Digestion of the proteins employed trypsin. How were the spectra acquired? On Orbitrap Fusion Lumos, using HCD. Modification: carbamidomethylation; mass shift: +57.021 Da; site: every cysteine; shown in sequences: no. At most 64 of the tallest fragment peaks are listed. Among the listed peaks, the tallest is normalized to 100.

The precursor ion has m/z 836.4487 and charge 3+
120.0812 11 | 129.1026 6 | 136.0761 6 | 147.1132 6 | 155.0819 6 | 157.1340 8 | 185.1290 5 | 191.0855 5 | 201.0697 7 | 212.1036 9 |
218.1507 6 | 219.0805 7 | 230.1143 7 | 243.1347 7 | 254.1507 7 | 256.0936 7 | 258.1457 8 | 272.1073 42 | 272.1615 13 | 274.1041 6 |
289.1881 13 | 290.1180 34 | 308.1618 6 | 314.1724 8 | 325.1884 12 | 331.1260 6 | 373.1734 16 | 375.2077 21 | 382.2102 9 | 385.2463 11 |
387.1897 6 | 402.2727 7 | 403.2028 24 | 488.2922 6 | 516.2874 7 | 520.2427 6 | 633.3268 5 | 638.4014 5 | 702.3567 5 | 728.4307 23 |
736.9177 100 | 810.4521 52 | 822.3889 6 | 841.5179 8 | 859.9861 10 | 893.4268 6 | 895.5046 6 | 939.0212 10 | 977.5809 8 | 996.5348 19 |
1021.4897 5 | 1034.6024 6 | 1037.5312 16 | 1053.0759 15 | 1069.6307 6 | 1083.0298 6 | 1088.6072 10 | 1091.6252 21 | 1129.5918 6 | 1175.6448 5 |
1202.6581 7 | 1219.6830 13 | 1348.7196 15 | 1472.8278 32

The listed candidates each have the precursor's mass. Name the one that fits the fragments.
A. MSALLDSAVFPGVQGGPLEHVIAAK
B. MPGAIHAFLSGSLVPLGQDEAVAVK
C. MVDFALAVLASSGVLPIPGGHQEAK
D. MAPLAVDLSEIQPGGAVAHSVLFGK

It is A, MSALLDSAVFPGVQGGPLEHVIAAK. Match counts for b and y ions: 21 for A, 1 for B, 2 for C and 1 for D.

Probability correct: 0.99
Fragment ions:
147.1132 → y1 +K
218.1507 → y2 +A
289.1881 → y3 +A
402.2727 → y4 +I
638.4014 → y6 +HV
977.5809 → y9 +PLE
1034.6024 → y10 +G
1091.6252 → y11 +G
1219.6830 → y12 +Q
1472.8278 → y15 +PGV
736.9177 → y15(2+)
810.4521 → y16(2+) +F
859.9861 → y17(2+) +V
895.5046 → y18(2+) +A
939.0212 → y19(2+) +S
996.5348 → y20(2+) +D
1053.0759 → y21(2+) +L
219.0805 → b2 +MS
290.1180 → b3 +A
403.2028 → b4 +L
516.2874 → b5 +L
129.1026 → y1-H2O
272.1615 → y3-NH3
385.2463 → y4-NH3
1202.6581 → y12-NH3
201.0697 → b2-H2O
272.1073 → b3-H2O
191.0855 → a2
375.2077 → a4
488.2922 → a5
155.0819 → internal-PG
157.1340 → internal-AL-CO
185.1290 → internal-AL
212.1036 → internal-GGP
243.1347 → internal-LE
254.1507 → internal-PGV
256.0936 → internal-DSA-H2O
258.1457 → internal-SAV
274.1041 → internal-DSA
325.1884 → internal-GGPL
373.1734 → internal-DSAV
382.2102 → internal-PGVQ
387.1897 → internal-LDSA
120.0812 → imm F